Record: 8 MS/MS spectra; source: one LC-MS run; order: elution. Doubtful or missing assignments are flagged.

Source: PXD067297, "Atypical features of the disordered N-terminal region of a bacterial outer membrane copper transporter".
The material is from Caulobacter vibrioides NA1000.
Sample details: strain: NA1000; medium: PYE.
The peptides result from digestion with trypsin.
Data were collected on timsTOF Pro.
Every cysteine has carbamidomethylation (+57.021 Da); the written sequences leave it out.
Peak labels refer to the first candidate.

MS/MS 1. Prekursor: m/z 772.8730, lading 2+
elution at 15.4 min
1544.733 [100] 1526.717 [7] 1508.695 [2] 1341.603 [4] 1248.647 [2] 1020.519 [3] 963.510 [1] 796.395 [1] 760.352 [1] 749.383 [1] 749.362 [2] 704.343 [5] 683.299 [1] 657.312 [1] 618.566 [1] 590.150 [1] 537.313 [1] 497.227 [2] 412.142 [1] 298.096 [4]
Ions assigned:
b2: 298.096
b3: 412.142
b6: 683.299
y13(2+): 704.343
y7: 749.362
y9: 963.510
y10: 1020.519
b12: 1341.603
precursor: 1544.733
Possible identities:
1. HCNIGTIGHVDHGK	90%
PTMs: only the fixed ones
Error: +0.0 ppm
From protein: Elongation factor Tu (tufA, Q99QM0)

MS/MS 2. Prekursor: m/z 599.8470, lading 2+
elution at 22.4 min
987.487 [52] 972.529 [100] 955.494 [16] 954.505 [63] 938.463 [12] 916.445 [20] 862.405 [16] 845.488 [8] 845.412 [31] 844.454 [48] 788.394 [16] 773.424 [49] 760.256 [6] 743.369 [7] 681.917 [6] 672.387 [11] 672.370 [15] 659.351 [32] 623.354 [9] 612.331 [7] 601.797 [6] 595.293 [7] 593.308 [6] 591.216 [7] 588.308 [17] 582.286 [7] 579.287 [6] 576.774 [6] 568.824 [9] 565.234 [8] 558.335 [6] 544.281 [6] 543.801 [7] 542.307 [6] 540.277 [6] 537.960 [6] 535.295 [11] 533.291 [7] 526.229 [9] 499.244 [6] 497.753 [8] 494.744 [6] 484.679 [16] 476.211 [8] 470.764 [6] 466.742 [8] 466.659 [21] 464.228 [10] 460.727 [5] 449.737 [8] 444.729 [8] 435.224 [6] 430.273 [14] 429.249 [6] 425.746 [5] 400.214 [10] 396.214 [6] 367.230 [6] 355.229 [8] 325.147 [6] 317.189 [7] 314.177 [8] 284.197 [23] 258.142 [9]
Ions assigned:
y3: 317.189
b3: 355.229
y4: 430.273
y5: 558.335
b6-18: 623.354
y6: 672.387
y7: 773.424
y8: 844.454
y9-18: 954.505
y9-17: 955.494
y9: 972.529
Possible identities:
1. IIQATNQIAAR	99%
PTMs: none
Error: -2.9 ppm
From protein: N-acyl-L-amino acid amidohydrolase (CCNA_02540, A0A0H3C9C6)

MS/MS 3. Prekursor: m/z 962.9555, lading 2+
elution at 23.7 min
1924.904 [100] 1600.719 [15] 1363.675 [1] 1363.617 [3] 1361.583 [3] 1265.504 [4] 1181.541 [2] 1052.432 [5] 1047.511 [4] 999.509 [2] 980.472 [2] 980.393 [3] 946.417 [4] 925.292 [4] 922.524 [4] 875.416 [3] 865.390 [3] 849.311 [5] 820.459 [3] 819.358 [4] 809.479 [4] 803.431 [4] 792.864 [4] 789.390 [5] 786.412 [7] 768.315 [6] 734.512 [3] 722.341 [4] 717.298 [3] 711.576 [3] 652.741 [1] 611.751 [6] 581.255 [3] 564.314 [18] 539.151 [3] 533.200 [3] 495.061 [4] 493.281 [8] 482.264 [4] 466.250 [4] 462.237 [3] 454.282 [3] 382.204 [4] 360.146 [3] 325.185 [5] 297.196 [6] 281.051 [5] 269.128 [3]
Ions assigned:
a3: 297.196
b3: 325.185
b5: 493.281
b6: 564.314
y6: 768.315
b9-17: 786.412
b9: 803.431
y8: 980.393
y13: 1361.583
y16: 1600.719
precursor: 1924.904
Possible identities:
1. PVQPAAPAAAAPDYDEGER	85%
PTMs: none
Error: +0.1 ppm
From protein: Pilus assembly ATPase CpaE (cpaE, A0A0H3CAK9)

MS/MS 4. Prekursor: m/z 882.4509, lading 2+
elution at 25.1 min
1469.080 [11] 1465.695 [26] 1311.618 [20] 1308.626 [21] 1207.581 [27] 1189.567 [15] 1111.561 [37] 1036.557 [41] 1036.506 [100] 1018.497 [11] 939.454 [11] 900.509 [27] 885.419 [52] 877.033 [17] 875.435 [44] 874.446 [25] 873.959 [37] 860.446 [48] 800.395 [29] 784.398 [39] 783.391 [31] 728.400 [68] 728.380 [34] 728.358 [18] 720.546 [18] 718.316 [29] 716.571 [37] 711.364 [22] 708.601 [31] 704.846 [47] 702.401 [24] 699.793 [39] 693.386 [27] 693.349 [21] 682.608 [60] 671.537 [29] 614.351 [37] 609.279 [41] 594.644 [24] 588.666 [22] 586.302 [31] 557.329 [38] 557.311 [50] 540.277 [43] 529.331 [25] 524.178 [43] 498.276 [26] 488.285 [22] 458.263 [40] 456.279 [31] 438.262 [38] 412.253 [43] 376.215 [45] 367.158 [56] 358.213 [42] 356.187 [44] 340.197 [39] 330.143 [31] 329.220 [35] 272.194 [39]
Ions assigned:
a3: 272.194
y4-18: 358.213
y4: 376.215
b5-18: 438.262
b5: 456.279
a6: 529.331
b6: 557.329
b7: 614.351
b8-17: 711.364
b8: 728.400
y9: 939.454
y10-18: 1018.497
y10: 1036.506
b12: 1111.561
y12-18: 1189.567
y12: 1207.581
y13: 1308.626
Possible identities:
1. SIVGVTGNPGQTNYAASK	90%
PTMs: none
Error: +1.3 ppm
From protein: 3-oxoacyl-[acyl-carrier-protein] reductase (CCNA_01747, A0A0H3C8Q3)

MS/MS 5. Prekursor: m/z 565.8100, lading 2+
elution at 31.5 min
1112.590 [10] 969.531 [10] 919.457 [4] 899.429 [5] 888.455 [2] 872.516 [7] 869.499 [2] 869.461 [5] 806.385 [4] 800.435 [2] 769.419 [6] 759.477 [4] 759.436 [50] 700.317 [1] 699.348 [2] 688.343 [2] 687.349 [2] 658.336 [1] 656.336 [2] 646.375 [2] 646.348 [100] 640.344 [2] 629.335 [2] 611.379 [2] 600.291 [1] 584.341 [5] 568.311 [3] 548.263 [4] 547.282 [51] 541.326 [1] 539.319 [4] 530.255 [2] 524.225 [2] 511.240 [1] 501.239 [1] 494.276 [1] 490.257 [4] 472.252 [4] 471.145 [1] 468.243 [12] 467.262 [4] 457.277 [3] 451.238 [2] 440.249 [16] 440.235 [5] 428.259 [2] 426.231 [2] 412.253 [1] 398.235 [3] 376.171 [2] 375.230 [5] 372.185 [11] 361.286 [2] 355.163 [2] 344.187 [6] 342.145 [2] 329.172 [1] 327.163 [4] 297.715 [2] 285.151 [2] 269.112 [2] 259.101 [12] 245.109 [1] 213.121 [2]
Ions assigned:
b3: 259.101
b4-17: 355.163
b4: 372.185
y3: 375.230
internal-GNLL: 398.235
b5-18: 467.262
b5-17: 468.243
y4-18: 472.252
y4: 490.257
y5-17: 530.255
y5: 547.282
b6: 584.341
y6-17: 629.335
y6: 646.348
y7: 759.436
b9: 869.461
y8: 872.516
y9-17: 969.531
Possible identities:
1. SGNLLVGDISR	99%
PTMs: none
Error: -3.3 ppm
From protein: Vitamin B12 receptor (CCNA_01826, A0A0H3C7I0)

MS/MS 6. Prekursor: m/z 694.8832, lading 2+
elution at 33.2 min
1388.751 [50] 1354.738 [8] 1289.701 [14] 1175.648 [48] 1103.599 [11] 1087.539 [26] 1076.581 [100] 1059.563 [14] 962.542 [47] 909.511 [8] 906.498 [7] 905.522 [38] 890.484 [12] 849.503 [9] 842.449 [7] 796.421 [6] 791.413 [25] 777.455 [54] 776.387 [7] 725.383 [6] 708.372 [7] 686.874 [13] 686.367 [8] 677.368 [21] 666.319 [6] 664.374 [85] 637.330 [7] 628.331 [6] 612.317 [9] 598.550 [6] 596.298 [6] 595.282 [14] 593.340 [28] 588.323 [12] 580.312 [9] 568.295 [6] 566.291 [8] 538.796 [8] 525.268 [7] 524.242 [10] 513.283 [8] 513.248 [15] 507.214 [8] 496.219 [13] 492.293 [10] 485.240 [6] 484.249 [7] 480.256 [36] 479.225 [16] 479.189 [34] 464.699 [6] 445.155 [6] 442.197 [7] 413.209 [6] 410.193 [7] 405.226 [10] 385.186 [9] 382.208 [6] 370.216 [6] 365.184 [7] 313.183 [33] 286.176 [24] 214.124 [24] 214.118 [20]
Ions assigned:
b2: 214.118
y3: 286.176
b3: 313.183
y4-18: 405.226
y5: 480.256
b5: 484.249
b6-17: 524.242
y12(2+): 538.796
y13(2+): 588.323
y6: 593.340
b7-17: 595.282
b7: 612.317
y7: 664.374
precursor-17(2+): 686.367
precursor-17(2+) 13C: 686.874
b8-17: 708.372
b8: 725.383
y8: 777.455
b9: 796.421
y10: 905.522
b10: 909.511
y11: 962.542
y12-17: 1059.563
y12: 1076.581
b12: 1103.599
y13: 1175.648
y14: 1289.701
precursor: 1388.751
Possible identities:
1. VNVNGGAIAIGHPIG	99%
PTMs: none
Error: -3.8 ppm
From protein: Acetyl-CoA acetyltransferase (CCNA_00544, A0A0H3C5Q0)

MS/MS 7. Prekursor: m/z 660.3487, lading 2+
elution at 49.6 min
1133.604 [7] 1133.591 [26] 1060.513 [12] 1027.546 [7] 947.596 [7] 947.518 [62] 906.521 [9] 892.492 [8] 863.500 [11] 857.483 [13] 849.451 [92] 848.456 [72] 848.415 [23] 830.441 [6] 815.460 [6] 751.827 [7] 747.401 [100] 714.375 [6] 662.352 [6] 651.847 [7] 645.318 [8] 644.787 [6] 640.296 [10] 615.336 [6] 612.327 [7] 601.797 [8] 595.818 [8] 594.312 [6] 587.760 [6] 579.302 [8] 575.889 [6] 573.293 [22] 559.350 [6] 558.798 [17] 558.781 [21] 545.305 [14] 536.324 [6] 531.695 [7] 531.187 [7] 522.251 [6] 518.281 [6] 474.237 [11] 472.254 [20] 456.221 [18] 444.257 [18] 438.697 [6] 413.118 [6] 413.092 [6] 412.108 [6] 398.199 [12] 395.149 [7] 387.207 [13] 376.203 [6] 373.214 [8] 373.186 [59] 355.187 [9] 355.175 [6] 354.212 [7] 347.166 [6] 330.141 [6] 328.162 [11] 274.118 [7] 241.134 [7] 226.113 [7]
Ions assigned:
internal-SW: 274.118
b3-18: 355.175
b3: 373.186
a4: 444.257
b4: 472.254
internal-SWVT: 474.237
y7: 747.401
y8-18: 830.441
y8: 848.456
y9: 947.518
y10: 1133.604
Possible identities:
1. VSWVTPDFLAGK	85%
PTMs: none
Error: -7.0 ppm
From protein: TonB-dependent outer membrane receptor (CCNA_01155, A0A0H3C8S1)

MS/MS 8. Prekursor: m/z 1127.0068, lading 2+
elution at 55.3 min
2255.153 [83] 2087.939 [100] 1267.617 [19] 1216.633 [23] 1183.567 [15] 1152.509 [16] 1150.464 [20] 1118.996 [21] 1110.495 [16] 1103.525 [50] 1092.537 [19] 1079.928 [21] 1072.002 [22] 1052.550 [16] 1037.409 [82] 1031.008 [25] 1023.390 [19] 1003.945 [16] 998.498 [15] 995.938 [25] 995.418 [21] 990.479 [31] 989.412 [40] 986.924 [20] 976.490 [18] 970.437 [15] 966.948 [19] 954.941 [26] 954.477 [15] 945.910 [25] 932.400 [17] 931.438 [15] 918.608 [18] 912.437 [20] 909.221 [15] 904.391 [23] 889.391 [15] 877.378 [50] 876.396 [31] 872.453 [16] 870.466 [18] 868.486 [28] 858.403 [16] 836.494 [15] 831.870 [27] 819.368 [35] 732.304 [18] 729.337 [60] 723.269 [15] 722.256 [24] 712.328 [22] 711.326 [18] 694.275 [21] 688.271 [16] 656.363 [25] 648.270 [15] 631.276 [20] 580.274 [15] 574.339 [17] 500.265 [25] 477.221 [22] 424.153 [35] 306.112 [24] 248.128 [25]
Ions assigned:
b3: 306.112
y4: 477.221
y6-18: 688.271
y7: 819.368
y8: 876.396
b10: 1037.409
y10: 1103.525
b20-18: 2087.939
Possible identities:
1. ASM(+15.99)PGMMDTVLNLGLNDETVE	65%
2. ASMPGMM(+15.99)DTVLNLGLNDETVE	10%
3. ASMPGM(+15.99)MDTVLNLGLNDETVE	10%
The peaks do not settle the modification site.
From protein: Pyruvate, phosphate dikinase (CCNA_01538, A0A0H3C7L8)